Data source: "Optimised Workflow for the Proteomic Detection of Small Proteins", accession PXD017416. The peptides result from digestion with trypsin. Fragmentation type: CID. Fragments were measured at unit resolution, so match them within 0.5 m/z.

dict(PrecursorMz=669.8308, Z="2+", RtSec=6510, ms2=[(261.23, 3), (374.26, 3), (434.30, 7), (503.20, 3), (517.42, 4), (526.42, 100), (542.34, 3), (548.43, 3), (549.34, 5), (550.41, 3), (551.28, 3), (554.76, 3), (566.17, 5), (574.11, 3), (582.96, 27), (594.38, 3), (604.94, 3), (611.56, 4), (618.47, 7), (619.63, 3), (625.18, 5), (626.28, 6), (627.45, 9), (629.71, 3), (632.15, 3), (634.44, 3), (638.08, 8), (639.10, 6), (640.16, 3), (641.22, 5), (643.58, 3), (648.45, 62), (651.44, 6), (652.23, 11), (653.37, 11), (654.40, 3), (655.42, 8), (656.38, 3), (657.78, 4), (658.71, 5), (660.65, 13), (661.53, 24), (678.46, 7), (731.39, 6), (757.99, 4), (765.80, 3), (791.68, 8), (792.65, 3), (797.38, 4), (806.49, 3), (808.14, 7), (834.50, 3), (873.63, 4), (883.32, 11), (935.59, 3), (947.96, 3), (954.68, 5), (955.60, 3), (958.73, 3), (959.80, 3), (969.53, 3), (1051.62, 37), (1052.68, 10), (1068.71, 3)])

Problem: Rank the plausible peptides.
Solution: {"(+43.01)-MLPYIEDMRK": "90%"}

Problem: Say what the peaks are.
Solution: y3 at 434.30 | y8++ at 526.42 | b4 at 548.43 | y4 at 549.34 | y4 M+1 at 550.41 | y9++ at 582.96 | b5-H2O at 643.58 | y5 at 678.46 | y6 at 791.68 | y6 M+1 at 792.65 | y7 at 954.68 | y7 M+1 at 955.60 | y8 at 1051.62 | y8 M+1 at 1052.68